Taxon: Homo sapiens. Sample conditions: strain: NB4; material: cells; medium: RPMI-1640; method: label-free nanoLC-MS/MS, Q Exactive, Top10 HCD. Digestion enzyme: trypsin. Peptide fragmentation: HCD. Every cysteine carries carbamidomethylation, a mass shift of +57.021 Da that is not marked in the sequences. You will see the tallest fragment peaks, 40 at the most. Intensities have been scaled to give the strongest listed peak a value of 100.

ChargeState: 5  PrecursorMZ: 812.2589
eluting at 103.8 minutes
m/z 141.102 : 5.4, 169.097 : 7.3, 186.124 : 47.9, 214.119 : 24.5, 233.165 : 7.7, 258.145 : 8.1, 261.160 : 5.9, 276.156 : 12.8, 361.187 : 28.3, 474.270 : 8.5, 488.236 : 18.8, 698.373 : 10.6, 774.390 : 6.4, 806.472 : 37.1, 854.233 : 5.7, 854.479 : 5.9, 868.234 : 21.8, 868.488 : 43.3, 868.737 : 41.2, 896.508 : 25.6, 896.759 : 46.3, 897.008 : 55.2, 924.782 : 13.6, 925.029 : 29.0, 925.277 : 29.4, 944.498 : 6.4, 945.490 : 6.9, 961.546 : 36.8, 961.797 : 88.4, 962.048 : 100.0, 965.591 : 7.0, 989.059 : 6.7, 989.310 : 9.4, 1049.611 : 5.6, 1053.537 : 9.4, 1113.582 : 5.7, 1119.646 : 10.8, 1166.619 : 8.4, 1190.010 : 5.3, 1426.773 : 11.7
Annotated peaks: 276.156 (y2 +EK), 488.236 (y4 +PD), 698.373 (y6 +PL), 806.472 (y21+++), 214.119 (b2 +NV), 361.187 (b3 +F), 474.270 (b4 +I), 258.145 (y2-H2O), 186.124 (a2)
Peptide call: NVFIIGATNRPDIIDPAILRPGRLDQLIYIPLPDEK isolated at M+1
Reliability: about even
Measured neutral mass: 4056.258 Da (M+1 peak)